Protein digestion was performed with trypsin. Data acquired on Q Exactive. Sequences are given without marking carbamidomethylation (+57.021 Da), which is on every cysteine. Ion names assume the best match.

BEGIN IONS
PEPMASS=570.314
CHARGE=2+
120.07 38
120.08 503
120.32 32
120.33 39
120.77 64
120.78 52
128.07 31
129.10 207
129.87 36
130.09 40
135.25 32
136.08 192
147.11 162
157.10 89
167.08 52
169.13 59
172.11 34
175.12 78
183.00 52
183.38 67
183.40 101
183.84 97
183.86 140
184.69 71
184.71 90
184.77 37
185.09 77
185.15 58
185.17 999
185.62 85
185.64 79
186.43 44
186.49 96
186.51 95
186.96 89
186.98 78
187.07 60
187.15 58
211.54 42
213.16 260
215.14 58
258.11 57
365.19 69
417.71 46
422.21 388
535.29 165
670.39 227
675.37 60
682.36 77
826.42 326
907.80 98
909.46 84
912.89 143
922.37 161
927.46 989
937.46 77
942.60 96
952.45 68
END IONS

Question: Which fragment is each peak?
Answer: y1 = 147.11; y3 = 365.19; y4 = 422.21; y5 = 535.29; y6 = 682.36; y8 = 826.42; y9 = 927.46; b2 = 213.16; y1-18 = 129.10; y1-17 = 130.09; y9-18 = 909.46; a2 = 185.17; IT-28 internal = 187.15; IT internal = 215.14; imm F = 120.08

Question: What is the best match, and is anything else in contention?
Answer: VITGSFIGSMK
P(correct): 99%